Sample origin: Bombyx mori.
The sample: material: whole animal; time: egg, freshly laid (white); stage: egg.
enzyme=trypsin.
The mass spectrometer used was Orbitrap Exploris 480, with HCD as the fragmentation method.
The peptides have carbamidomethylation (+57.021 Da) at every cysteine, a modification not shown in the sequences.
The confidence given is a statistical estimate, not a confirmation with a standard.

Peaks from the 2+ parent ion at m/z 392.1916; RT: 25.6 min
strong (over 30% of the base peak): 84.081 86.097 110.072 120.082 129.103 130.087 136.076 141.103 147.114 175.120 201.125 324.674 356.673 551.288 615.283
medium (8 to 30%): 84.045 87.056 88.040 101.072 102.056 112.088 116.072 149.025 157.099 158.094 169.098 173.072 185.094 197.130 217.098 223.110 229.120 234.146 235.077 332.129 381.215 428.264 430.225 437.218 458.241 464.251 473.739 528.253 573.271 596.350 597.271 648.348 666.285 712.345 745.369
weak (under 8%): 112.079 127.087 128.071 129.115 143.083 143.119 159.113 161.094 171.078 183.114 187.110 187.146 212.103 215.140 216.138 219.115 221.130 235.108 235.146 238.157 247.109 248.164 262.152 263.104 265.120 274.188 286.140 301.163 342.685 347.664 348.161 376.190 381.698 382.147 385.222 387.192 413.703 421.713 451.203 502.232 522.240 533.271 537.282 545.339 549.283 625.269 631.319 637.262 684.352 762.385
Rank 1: APSM[+15.9949]FSK 99%
PTMs: oxidation on M4
Calculated mass: 782.3633 Da
Precursor mass error: +6.8 ppm
Explained intensity: 46%
Bond coverage: 6 of 6
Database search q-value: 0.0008
Source protein: Small ribosomal subunit protein eS1 (Q64FN2)
Ions assigned:
84.081 → imm(K-NH3)
120.082 → imm(F)
129.103 → y1-H2O
130.087 → y1-NH3
141.103 → a2
147.114 → y1
169.098 → b2
216.138 → y2-H2O
234.146 → y2
324.674 → y6-CH4SO(2+)
332.129 → int. PSM[+15.9949]
347.664 → y6-H2O(2+)
348.161 → y6-NH3(2+)
356.673 → y6(2+)
381.215 → y3
382.147 → int. SM[+15.9949]F
464.251 → y4-CH4SO
528.253 → y4
551.288 → y5-CH4SO
573.271 → b6-CH4SO
597.271 → y5-H2O
615.283 → y5
637.262 → b6
712.345 → y6